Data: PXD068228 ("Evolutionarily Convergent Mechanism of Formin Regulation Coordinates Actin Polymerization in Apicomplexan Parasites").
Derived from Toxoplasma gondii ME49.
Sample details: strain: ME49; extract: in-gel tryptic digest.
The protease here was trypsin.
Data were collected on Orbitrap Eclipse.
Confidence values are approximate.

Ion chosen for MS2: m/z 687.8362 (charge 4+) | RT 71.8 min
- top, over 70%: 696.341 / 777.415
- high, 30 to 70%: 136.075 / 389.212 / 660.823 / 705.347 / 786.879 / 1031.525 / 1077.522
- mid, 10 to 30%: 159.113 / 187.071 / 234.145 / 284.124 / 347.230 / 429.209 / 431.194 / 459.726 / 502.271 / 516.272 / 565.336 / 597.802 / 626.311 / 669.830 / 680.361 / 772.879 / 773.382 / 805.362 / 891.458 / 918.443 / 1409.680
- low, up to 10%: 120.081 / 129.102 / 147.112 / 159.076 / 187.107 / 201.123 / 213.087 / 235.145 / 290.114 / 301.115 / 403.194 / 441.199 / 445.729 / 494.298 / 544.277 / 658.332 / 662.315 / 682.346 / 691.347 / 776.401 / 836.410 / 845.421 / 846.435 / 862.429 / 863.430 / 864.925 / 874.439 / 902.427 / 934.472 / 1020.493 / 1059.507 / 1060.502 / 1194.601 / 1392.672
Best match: SVTENHHLIYGSAYVGENPDAFISK
Assignment confidence: 0.50
Competing matches: SVTENHHLIYGSAYVGENPDAFLSK 0.50
The sequence fits with Ile and with Leu.
Measured neutral mass: 2747.316 Da
Labelled peaks (top candidate): y1 147.112 | y2 234.145 | y3 347.230 | y4 494.298 | y5 565.336 | y6 680.361 | y7 777.415 | y7^2 389.212 | y8 891.458 | y9 1020.493 | y10 1077.522 | b2 187.107 | b7 805.362 | b8 918.443 | b8^2 459.726 | b9 1031.525 | b9^2 516.272 | b10 1194.601 | b10^2 597.802 | b11^2 626.311 | b12^2 669.830 | b13 1409.680 | b13^2 705.347 | b14^2 786.879 | b15^2 836.410 | b16^2 864.925 | y1-H2O 129.102 | y8-NH3 874.439 | y10-H2O 1059.507 | y10-NH3 1060.502 | b12-H2O^2 660.823 | b13-NH3 1392.672 | b13-H2O^2 696.341 | a2 159.113 | internal SA 159.076 | internal GE 187.071 | internal VT 201.123 | internal PD 213.087 | internal PDA 284.124 | internal GEN 301.115 | internal PDAF 431.194 | internal PDAFI 544.277 | immonium F 120.081 | immonium Y 136.075